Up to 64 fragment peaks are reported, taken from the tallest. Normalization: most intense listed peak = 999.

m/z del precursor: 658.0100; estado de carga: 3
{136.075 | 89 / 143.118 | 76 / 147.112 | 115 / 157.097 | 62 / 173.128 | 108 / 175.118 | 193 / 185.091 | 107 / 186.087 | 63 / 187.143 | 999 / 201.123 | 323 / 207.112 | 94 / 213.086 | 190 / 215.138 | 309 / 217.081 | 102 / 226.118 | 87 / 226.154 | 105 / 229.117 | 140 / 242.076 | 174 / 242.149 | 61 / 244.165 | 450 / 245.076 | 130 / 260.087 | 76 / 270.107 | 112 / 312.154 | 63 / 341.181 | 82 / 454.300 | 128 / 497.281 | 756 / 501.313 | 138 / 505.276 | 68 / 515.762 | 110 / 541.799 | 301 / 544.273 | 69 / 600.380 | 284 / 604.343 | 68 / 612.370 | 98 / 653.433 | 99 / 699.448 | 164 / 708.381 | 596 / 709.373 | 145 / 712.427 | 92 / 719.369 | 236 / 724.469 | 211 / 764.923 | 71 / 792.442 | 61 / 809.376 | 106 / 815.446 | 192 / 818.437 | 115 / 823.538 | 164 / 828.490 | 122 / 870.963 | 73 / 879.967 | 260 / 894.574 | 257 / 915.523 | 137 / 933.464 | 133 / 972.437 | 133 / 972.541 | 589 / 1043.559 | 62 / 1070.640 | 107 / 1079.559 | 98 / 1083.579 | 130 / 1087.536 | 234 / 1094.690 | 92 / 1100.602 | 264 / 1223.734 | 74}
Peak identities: y1 +K (147.11) | y2 +P (244.17) | y4 +PI (454.30) | y6 +AK (653.43) | y7 +A (724.47) | y8 +V (823.54) | y9 +A (894.57) | y11 +SI (1094.69) | y12 +E (1223.73) | y12²⁺ (612.37) | y14²⁺ +SI (712.43) | y15²⁺ +C[Carbamidomethyl] (792.44) | b3 +GSD (260.09) | y2-H2O (226.15) | b3-H2O (242.08)
Suggested sequence: GSDEC[Carbamidomethyl]SIESIAVAAKPIPK (almost certain, 99%)
Modified residues: carbamidomethylation on C5
Chemical formula: C84H142N22O30S
Error: +5.0 ppm
Protein's organism: Sparus aurata
Observed mass: 1971.008 Da
Another precursor seems to contribute: TLQGSEVVNVLR [z=2] - y1 (175.12) | b2 (215.14) | y4 (501.31) | y5 (600.38) | y6 (699.45) | y7 (828.49) | y8 (915.52) | y9 (972.54) | y10 (1100.60)

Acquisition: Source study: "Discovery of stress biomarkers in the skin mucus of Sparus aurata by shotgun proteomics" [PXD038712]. This one is from Sparus aurata. The sample: material: skin mucus; treatment: hypoxia. Proteolytic enzyme: trypsin. Instrument of acquisition: Q Exactive.